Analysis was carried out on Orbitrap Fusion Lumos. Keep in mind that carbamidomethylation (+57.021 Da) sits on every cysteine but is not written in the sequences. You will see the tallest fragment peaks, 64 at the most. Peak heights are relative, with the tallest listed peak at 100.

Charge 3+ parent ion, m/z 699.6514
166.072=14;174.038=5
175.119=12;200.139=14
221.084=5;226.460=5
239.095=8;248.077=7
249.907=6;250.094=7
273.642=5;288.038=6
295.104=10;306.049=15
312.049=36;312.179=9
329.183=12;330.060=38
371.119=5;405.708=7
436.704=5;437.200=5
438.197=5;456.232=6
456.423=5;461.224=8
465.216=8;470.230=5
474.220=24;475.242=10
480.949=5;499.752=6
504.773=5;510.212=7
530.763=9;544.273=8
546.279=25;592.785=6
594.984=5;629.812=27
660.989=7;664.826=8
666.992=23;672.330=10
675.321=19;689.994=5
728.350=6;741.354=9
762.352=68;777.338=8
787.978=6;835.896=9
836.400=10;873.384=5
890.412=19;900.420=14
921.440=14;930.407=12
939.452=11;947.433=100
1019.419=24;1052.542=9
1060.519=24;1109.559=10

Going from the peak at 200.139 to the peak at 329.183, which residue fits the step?
Here the gap is 129.044, a match for glutamate (E) with its residue mass of 129.043.

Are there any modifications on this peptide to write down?
Yes. What should be reported: phosphorylation on S8.

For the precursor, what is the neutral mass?
Evaluating 3 × (m/z − 1.00728) gives 2095.932 Da.

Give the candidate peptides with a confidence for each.
AKESQGAS[Phospho]PTLGQSEAYHR (confidence 0.99)

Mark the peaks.
y1 = 175.12, b2 = 200.14, y4++ = 273.64, y2 = 312.18, b3 = 329.18, y7-H2O++ = 436.70, y7-NH3++ = 437.20, y8-H2O++ = 465.22, b10-H3PO4++ = 470.23, y8++ = 474.22, y3 = 475.24, b10-H2O++ = 510.21, y9++ = 530.76, b5 = 544.27, y4 = 546.28, y11++ = 629.81, p-H3PO4+++ = 666.99, b7 = 672.33, y5 = 675.32, y14-H3PO4++ = 728.35, b8-H3PO4 = 741.35, y6 = 762.35, y14++ = 777.34, y16-H3PO4++ = 835.90, y16-H3PO4++ M+1 = 836.40, y7-NH3 = 873.38, y7 = 890.41, y17-H3PO4++ = 900.42, y8-NH3 = 930.41, b10-H3PO4 = 939.45, y8 = 947.43, b10-H2O = 1019.42, b11-H3PO4 = 1052.54, y9 = 1060.52, b12-H3PO4 = 1109.56

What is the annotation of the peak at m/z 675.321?
The signal at m/z 675.321 corresponds to y5, namely the last 5 residues (EAYHR), charge 1+.